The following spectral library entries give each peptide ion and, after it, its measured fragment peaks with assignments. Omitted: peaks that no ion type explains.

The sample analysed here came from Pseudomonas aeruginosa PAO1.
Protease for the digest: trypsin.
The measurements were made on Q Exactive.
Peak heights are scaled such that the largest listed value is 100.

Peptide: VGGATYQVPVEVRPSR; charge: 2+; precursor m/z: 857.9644
175.119 17 y1
214.118 16 b3
359.202 35 y3
368.190 14 b5-H2O
614.371 49 y5
659.315 21 b7-H2O
677.327 21 b7
715.896 12 y12^2
776.391 17 b8
808.432 14 y15^2
849.452 21 p-NH3^2
922.508 100 y8-NH3
939.531 79 y8
1329.728 14 y11
Match confidence: 99%

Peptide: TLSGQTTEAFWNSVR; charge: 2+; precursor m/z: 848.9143
175.118 28 y1
186.088 5 internal-GQ
187.144 100 a2
215.139 40 b2
273.119 9 internal-SGQ
341.182 5 b4-H2O
361.217 8 y3
374.167 9 internal-SGQT
475.265 26 y4
661.338 31 y5
808.407 42 y6
879.449 42 y7
1008.488 41 y8
1109.539 56 y9
1210.580 62 y10
1395.663 24 y12
1482.693 41 y13
Match confidence: 99%